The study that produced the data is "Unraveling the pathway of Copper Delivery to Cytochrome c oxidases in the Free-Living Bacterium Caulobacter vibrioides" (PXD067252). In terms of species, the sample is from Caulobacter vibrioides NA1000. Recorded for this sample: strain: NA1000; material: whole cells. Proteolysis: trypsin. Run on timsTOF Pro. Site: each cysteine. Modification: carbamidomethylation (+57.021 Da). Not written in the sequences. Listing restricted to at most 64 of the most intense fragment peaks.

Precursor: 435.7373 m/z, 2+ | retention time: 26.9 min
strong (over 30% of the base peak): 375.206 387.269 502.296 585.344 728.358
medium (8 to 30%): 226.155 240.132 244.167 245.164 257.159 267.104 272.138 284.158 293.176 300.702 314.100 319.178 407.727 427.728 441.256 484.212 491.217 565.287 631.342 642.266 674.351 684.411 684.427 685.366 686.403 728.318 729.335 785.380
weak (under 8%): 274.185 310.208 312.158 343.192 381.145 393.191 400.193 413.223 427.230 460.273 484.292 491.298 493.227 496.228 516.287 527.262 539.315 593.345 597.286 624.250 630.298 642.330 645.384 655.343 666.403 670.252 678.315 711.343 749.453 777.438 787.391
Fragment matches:
* 240.132 = b3
* 257.159 = y2-NH3
* 274.185 = y2
* 427.230 = precursor-NH3++
* 484.292 = y4-H2O
* 502.296 = y4
* 597.286 = b6
* 631.342 = y5
Candidate peptides: {"AAPELDVR": "90%"}
Molecular formula: C37H63N11O13
Theoretical neutral mass: 869.4607 Da
Precursor error: -0.7 ppm
Intensity explained: 17%
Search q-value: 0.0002
From protein: ATP-dependent acyl-CoA ligase (B7Z12_22215, A0A258CPP3)
Location: 12-19
Species: Caulobacter vibrioides
Stretches of unproven order: A1-P3, L5-D6, V7-R8